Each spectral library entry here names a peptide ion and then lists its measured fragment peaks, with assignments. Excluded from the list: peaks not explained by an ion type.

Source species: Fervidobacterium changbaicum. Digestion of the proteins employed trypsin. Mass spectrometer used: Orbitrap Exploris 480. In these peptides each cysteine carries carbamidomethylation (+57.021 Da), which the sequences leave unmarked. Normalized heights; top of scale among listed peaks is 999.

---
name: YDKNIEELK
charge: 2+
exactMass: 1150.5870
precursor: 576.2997
peakList:
  - mz: 129.102
    y: 999
    ann: "y1-H2O"
  - mz: 130.087
    y: 299
    ann: "y1-NH3"
  - mz: 136.076
    y: 743
    ann: "immonium Y"
  - mz: 147.113
    y: 634
    ann: "y1"
  - mz: 251.103
    y: 112
    ann: "a2"
  - mz: 260.197
    y: 261
    ann: "y2"
  - mz: 371.231
    y: 68
    ann: "y3-H2O"
  - mz: 372.177
    y: 69
    ann: "int(IEE)"
  - mz: 389.241
    y: 54
    ann: "y3"
  - mz: 437.259
    y: 96
    ann: "y7^2+"
  - mz: 494.767
    y: 74
    ann: "y8^2+"
  - mz: 518.280
    y: 104
    ann: "y4"
  - mz: 521.235
    y: 58
    ann: "b4"
  - mz: 631.362
    y: 81
    ann: "y5"
  - mz: 745.414
    y: 267
    ann: "y6"
  - mz: 873.503
    y: 157
    ann: "y7"
  - mz: 988.532
    y: 160
    ann: "y8"
Chance of being right: 99%

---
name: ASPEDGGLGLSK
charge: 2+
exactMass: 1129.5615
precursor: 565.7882
peakList:
  - mz: 129.102
    y: 95
    ann: "y1-H2O"
  - mz: 130.086
    y: 53
    ann: "y1-NH3"
  - mz: 131.081
    y: 194
    ann: "a2"
  - mz: 147.113
    y: 122
    ann: "y1"
  - mz: 157.097
    y: 29
    ann: "int(SP-CO)"
  - mz: 159.076
    y: 152
    ann: "b2"
  - mz: 167.081
    y: 34
    ann: "int(SP-H2O)"
  - mz: 185.091
    y: 28
    ann: "int(SP)"
  - mz: 199.107
    y: 343
    ann: "int(PE-CO)"
  - mz: 216.134
    y: 39
    ann: "y2-H2O"
  - mz: 227.102
    y: 298
    ann: "int(PE)"
  - mz: 234.144
    y: 209
    ann: "y2"
  - mz: 238.118
    y: 23
    ann: "b3-H2O"
  - mz: 342.129
    y: 131
    ann: "int(PED)"
  - mz: 347.227
    y: 36
    ann: "y3"
  - mz: 399.150
    y: 18
    ann: "int(PEDG)"
  - mz: 404.250
    y: 128
    ann: "y4"
  - mz: 477.749
    y: 98
    ann: "y10-H2O^2+"
  - mz: 486.752
    y: 999
    ann: "y10^2+"
  - mz: 517.333
    y: 25
    ann: "y5"
  - mz: 530.267
    y: 35
    ann: "y11^2+"
  - mz: 569.253
    y: 23
    ann: "int(PEDGGL)"
  - mz: 574.354
    y: 46
    ann: "y6"
  - mz: 631.376
    y: 198
    ann: "y7"
  - mz: 728.391
    y: 30
    ann: "y8-H2O"
  - mz: 729.379
    y: 17
    ann: "y8-NH3"
  - mz: 746.403
    y: 587
    ann: "y8"
  - mz: 857.434
    y: 100
    ann: "y9-H2O"
  - mz: 875.445
    y: 487
    ann: "y9"
  - mz: 954.483
    y: 23
    ann: "y10-H2O"
  - mz: 972.500
    y: 218
    ann: "y10"
Chance of being right: 99%

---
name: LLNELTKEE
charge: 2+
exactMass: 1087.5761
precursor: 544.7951
peakList:
  - mz: 130.050
    y: 46
    ann: "y1-H2O"
  - mz: 148.060
    y: 100
    ann: "y1"
  - mz: 199.181
    y: 999
    ann: "a2"
  - mz: 212.140
    y: 44
    ann: "int(TK-H2O)"
  - mz: 215.139
    y: 36
    ann: "int(LT)"
  - mz: 216.098
    y: 77
    ann: "int(NE-CO)"
  - mz: 226.082
    y: 56
    ann: "int(NE-H2O)"
  - mz: 227.176
    y: 259
    ann: "b2"
  - mz: 228.135
    y: 80
    ann: "int(LN)"
  - mz: 230.150
    y: 273
    ann: "int(TK)"
  - mz: 244.093
    y: 246
    ann: "int(NE)"
  - mz: 259.092
    y: 117
    ann: "y2-H2O"
  - mz: 341.221
    y: 67
    ann: "b3"
  - mz: 343.233
    y: 40
    ann: "int(LTK)"
  - mz: 357.178
    y: 210
    ann: "int(LNE)"
  - mz: 359.191
    y: 56
    ann: "int(TKE)"
  - mz: 405.198
    y: 265
    ann: "y3"
  - mz: 458.227
    y: 102
    ann: "int(NELT)"
  - mz: 470.261
    y: 44
    ann: "b4"
  - mz: 472.277
    y: 60
    ann: "int(ELTK)"
  - mz: 506.246
    y: 289
    ann: "y4"
  - mz: 601.318
    y: 43
    ann: "y5-H2O"
  - mz: 619.330
    y: 148
    ann: "y5"
  - mz: 748.372
    y: 85
    ann: "y6"
  - mz: 844.401
    y: 46
    ann: "y7-H2O"
  - mz: 845.395
    y: 66
    ann: "y7-NH3"
  - mz: 862.415
    y: 308
    ann: "y7"
  - mz: 975.497
    y: 79
    ann: "y8"
Chance of being right: 99%